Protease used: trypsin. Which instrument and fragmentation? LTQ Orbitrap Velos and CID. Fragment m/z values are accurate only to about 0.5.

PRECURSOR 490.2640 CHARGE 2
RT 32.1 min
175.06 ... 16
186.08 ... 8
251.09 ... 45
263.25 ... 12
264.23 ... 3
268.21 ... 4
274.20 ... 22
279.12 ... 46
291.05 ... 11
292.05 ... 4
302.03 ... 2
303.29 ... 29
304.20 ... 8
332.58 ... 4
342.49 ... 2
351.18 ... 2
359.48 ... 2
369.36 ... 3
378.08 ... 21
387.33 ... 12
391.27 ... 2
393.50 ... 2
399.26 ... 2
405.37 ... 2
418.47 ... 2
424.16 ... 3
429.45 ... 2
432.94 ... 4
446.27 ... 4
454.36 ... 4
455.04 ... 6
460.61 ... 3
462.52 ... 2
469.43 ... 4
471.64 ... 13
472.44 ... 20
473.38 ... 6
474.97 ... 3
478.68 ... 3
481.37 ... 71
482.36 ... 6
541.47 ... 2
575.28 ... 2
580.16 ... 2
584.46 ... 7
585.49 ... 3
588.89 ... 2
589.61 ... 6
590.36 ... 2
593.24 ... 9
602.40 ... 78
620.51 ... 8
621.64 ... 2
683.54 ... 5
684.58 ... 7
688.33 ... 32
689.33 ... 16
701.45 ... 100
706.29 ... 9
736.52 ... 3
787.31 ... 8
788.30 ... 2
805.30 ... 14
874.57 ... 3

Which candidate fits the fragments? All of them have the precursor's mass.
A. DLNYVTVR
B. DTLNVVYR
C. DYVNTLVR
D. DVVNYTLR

Best fit: C

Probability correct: 99%
Ions assigned:
175.06	y1 +R
274.20	y2 +V
387.33	y3 +L
602.40	y5 +NT
701.45	y6 +V
351.18	y6++
279.12	b2 +DY
378.08	b3 +V
593.24	b5 +NT
706.29	b6 +L
805.30	b7 +V
575.28	b5-H2O
688.33	b6-H2O
787.31	b7-H2O
251.09	a2
481.37	p-H2O++